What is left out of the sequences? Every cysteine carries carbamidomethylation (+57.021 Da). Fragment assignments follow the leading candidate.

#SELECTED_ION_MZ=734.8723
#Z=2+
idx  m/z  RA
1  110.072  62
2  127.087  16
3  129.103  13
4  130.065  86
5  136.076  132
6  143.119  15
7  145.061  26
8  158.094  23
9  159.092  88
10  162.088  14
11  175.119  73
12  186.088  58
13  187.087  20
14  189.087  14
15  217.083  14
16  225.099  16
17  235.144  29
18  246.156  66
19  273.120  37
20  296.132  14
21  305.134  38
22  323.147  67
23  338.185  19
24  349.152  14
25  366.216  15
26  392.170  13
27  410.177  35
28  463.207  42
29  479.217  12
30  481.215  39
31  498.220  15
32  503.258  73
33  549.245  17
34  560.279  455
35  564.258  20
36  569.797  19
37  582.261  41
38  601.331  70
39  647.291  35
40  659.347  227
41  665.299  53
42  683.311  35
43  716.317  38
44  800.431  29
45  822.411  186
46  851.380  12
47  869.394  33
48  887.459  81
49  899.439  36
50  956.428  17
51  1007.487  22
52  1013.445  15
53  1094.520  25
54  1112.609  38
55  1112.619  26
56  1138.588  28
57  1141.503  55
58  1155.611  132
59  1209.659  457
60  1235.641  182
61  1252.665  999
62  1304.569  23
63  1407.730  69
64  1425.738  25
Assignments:
1252.665: y11
1235.641: y11-NH3
1155.611: y10
887.459: y8
175.119: y1
601.331: y5
800.431: y7
1138.588: y10-NH3
158.094: y1-NH3
569.797: y10-NH3++
366.216: PPK(+43.01) internal
217.083: b2
189.087: a2
Possible identities:
1. DTPPK(+43.01)SAQPSLER, probability 0.85
Calculated mass: 1467.7318 Da
Error: -1.2 ppm
Share of listed intensity explained: 36%
Backbone bonds with an ion: 6 of 12
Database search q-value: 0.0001
Precursor neutral mass: 1467.730 Da

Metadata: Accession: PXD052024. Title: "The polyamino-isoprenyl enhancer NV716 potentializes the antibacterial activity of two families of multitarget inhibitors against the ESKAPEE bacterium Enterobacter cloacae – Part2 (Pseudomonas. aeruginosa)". The sample analysed here came from Pseudomonas aeruginosa BWHPSA046. Sample conditions: strain: PAO1; material: total cell lysate; extract: streptavidin enrichment of desthiobiotin-clicked proteins. Peptides were generated by digestion with trypsin. The instrument was Q Exactive Plus. The peak lists were processed by MaxQuant, which moves fragments of known charge to their 1+ m/z.